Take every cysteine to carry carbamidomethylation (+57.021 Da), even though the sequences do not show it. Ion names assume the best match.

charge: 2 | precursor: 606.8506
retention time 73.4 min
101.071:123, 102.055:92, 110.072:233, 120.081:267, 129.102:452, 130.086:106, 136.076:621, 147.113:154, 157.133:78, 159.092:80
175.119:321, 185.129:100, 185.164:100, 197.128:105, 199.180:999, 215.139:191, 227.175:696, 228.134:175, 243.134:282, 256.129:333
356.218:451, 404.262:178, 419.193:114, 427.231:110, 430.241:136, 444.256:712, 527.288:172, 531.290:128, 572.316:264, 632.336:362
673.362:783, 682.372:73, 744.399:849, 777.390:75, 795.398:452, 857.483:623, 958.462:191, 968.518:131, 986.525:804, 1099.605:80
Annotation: 444.256 -> y4 | 572.316 -> y5 | 673.362 -> y6 | 744.399 -> y7 | 857.483 -> y8 | 986.525 -> y9 | 1099.605 -> y10 | 227.175 -> b2 | 356.218 -> b3 | 102.055 -> y1-H2O | 427.231 -> y4-NH3 | 968.518 -> y9-H2O | 199.180 -> a2 | 157.133 -> int(LA-CO) | 185.129 -> int(LA) | 215.139 -> int(LE-CO) | 243.134 -> int(LE) | 101.071 -> imm. Q
Peptide: LLELATQPART - almost certain, 99%
Molecular formula: C53H93N15O17
Theoretical neutral mass: 1211.6874 Da
Precursor mass error: -0.6 ppm
Matched intensity: 60%
Backbone bonds with an ion: 7 of 10
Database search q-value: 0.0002
Protein match: Transmembrane protein 192 (Tmem192, Q9CXT7)
Residues: 256-266
Protein's organism: Mus musculus
Precursor neutral mass: 1211.687 Da
Residues whose order the peaks leave open: P8-T11

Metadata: Source species: Mus musculus. Recorded for this sample: genotype: wild type; material: kidney; extract: integral membrane fraction (carbonate-extracted); time: adult. Protein cleavage by trypsin.